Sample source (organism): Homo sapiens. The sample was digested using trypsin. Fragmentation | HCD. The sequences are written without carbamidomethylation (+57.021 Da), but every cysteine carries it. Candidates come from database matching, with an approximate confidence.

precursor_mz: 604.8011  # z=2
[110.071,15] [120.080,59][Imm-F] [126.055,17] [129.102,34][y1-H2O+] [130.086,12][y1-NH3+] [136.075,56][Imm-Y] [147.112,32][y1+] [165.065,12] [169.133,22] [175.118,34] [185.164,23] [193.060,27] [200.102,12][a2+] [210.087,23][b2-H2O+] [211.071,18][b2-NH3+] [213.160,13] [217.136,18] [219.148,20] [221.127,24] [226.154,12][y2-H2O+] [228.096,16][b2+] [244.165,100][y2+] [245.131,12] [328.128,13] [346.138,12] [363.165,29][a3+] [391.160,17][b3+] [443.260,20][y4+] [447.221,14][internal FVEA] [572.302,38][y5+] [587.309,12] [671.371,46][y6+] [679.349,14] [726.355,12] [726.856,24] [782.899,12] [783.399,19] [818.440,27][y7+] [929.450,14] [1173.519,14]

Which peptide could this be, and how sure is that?
1. [Acetyl]-QGYFVEAQPK (99%)

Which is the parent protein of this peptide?
Serum amyloid P-component (APCS, P02743), residues 140 to 149.

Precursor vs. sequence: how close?
The calculated m/z is 604.8009, so the error is +0.3 ppm.

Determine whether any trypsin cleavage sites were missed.
It has none.

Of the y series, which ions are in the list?
y1, y2, y4, y5, y6 and y7.